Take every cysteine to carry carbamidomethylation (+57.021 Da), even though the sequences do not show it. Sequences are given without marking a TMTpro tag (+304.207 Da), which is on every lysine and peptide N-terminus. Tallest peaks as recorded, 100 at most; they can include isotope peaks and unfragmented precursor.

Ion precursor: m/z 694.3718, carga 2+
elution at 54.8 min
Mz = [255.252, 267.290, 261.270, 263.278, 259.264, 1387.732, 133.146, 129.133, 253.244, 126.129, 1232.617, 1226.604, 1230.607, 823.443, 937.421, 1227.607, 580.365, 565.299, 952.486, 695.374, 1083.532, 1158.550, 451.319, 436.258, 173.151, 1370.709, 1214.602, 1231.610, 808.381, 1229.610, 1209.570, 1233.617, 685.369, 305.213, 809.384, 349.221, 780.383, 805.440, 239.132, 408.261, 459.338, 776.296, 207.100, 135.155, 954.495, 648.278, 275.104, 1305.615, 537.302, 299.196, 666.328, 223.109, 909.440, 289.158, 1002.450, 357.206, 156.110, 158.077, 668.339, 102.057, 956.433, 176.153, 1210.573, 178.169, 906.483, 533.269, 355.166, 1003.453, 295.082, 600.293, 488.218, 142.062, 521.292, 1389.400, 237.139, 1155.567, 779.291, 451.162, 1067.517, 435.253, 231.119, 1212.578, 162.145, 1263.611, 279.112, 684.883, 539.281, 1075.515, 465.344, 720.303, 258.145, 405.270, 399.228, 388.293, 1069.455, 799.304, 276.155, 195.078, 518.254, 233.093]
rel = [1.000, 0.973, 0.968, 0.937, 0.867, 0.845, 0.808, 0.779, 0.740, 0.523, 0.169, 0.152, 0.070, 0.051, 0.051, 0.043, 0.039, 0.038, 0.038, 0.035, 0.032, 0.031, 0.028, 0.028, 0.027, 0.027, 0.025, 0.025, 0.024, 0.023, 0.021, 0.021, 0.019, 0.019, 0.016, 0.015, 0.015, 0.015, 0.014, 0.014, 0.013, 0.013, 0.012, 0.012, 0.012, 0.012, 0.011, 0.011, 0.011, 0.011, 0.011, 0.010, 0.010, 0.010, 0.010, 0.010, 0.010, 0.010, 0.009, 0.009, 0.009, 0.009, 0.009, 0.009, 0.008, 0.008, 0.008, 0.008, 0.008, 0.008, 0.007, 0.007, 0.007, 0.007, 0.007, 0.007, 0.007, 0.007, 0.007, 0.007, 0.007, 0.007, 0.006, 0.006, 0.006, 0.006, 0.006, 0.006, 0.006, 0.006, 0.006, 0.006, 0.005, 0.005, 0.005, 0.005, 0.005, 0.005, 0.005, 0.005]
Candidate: MEEGGEK (confidence 0.90)
Elemental formula: C46[13C]14H100N10[15N]4O20S | Monoisotopic mass: 1386.7310 Da | Intensity explained: 34% | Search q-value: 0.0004 | Taxon: Cricetulus griseus | Residues the ladder does not order: E3-G5
Peak labels:
y1	451.319
y2	580.365
y5	823.443
y6	952.486
b1	436.258
b2	565.299
b5	808.381
b6	937.421
y5-H2O	805.440
a1	408.261
a2	537.302
a5	780.383
prec-H2O++	685.369
prec	1387.732
intact tag	305.213
reporter ion	126.129
reporter ion	129.133
reporter ion	133.146
reporter ion	135.155
b5 M+1	809.384

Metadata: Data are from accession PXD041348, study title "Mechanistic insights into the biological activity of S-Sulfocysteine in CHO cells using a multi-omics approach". Sample species: Cricetulus griseus. Digestion protease: trypsin. Recorded on timsTOF Pro.